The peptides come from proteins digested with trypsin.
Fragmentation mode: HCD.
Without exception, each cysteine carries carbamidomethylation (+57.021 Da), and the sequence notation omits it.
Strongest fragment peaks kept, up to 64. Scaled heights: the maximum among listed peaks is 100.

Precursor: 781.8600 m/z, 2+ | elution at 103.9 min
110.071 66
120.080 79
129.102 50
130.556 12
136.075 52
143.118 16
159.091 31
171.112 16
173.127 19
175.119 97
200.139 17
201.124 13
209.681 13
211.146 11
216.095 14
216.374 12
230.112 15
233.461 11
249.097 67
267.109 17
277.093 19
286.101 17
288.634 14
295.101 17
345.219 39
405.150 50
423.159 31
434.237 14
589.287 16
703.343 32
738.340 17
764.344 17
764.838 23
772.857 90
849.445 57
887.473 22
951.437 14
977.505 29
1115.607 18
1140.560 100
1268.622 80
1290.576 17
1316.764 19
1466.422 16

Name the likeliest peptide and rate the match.
(+42.01)-DHQYQFLEDAVR 90%

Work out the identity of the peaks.
175.119 = y1 | 345.219 = y3 | 589.287 = y5 | 849.445 = y7 | 977.505 = y8 | 1140.560 = y9 | 1268.622 = y10 | 703.343 = y11^2 | 295.101 = b2 | 423.159 = b3 | 277.093 = b2-H2O | 405.150 = b3-H2O | 267.109 = a2 | 772.857 = prec-H2O^2 | 143.118 = internal AV-CO | 171.112 = internal AV | 110.071 = H immonium | 120.080 = F immonium | 136.075 = Y immonium

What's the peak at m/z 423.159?
The ion b3 accounts for m/z 423.159: the first 3 residues (DHQ), charge 1+.